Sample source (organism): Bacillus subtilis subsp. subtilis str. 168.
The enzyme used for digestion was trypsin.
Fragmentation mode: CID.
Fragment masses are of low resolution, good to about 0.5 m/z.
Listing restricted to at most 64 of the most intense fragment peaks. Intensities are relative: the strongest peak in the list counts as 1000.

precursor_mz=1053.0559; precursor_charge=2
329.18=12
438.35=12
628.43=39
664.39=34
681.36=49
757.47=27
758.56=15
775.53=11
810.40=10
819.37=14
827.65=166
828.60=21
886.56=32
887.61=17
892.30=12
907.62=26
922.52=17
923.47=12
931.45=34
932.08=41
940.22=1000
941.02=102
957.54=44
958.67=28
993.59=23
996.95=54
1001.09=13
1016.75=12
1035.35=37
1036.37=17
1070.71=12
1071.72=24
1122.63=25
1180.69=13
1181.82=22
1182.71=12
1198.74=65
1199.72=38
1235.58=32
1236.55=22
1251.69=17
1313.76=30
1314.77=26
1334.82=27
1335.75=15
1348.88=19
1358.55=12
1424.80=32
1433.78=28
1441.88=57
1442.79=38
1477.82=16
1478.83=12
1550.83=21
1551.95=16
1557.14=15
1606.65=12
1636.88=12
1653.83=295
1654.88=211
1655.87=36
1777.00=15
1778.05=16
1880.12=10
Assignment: LLPKPDQDQLAEEWIGPR, very strong
Modified residues: none | Calculated mass: 2104.0953 Da | Precursor error: +0.9 ppm | Explained intensity: 73% | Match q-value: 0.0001 | Protein match: Surfactin synthase subunit 3 (srfAC, Q08787) | Protein positions: 953-970 | Measured neutral mass: 2104.097 Da | Stretches of unproven order: P3-K4, P5-D6, Q9-L10, W14-I15, G16-R18
Fragment annotation:
329.18=12 ?
438.35=12 ?
628.43=39 y5
664.39=34 b6
681.36=49 ?
757.47=27 y6
758.56=15 y6 iso1
775.53=11 ?
810.40=10 ?
819.37=14 ?
827.65=166 y14^2
828.60=21 ?
886.56=32 y7
887.61=17 y7 iso1
892.30=12 ?
907.62=26 b8
922.52=17 ?
923.47=12 ?
931.45=34 ?
932.08=41 ?
940.22=1000 y16^2
941.02=102 ?
957.54=44 y8
958.67=28 y8 iso1
993.59=23 ?
996.95=54 ?
1001.09=13 ?
1016.75=12 ?
1035.35=37 ?
1036.37=17 ?
1070.71=12 ?
1071.72=24 ?
1122.63=25 ?
1180.69=13 ?
1181.82=22 y10-NH3
1182.71=12 y10-NH3 iso1
1198.74=65 y10
1199.72=38 y10 iso1
1235.58=32 ?
1236.55=22 ?
1251.69=17 ?
1313.76=30 y11
1314.77=26 y11 iso1
1334.82=27 ?
1335.75=15 ?
1348.88=19 ?
1358.55=12 ?
1424.80=32 y12-NH3
1433.78=28 ?
1441.88=57 y12
1442.79=38 y12 iso1
1477.82=16 b13
1478.83=12 b13 iso1
1550.83=21 ?
1551.95=16 ?
1557.14=15 ?
1606.65=12 ?
1636.88=12 ?
1653.83=295 y14
1654.88=211 y14 iso1
1655.87=36 ?
1777.00=15 b15
1778.05=16 b15 iso1
1880.12=10 ?